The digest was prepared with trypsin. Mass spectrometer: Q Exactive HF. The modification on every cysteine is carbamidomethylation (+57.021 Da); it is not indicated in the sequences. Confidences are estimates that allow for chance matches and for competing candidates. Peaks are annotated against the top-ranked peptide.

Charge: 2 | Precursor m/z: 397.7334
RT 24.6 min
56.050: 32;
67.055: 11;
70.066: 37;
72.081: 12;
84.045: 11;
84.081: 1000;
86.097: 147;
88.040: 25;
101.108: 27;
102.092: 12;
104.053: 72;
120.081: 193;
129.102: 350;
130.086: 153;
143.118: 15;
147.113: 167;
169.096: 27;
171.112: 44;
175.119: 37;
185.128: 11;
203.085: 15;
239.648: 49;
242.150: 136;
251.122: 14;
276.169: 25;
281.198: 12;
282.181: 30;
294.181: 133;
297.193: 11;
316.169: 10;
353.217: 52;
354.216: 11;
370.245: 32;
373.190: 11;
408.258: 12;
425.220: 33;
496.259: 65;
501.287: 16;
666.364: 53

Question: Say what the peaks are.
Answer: y1 +K at 147.113, y2 +F at 294.181, y3 +M at 425.220, y4 +A at 496.259, y6 +GI at 666.364, b4 at 370.245, b5 +M at 501.287, y1-18 at 129.102, y1-17 at 130.086, y2-18 at 276.169, b2-17 at 169.096, b3-18 at 281.198, b3-17 at 282.181, b4-17 at 353.217, b6-17^2 at 316.169, a1 at 101.108, internal-GIA at 242.150, internal-GIAM at 373.190, K-17 immonium at 84.081, L/I immonium at 86.097, M immonium at 104.053, F immonium at 120.081

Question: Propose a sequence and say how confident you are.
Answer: KGIAMFK
Assignment confidence: 0.99

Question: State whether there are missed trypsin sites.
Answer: After K1; 1 in total.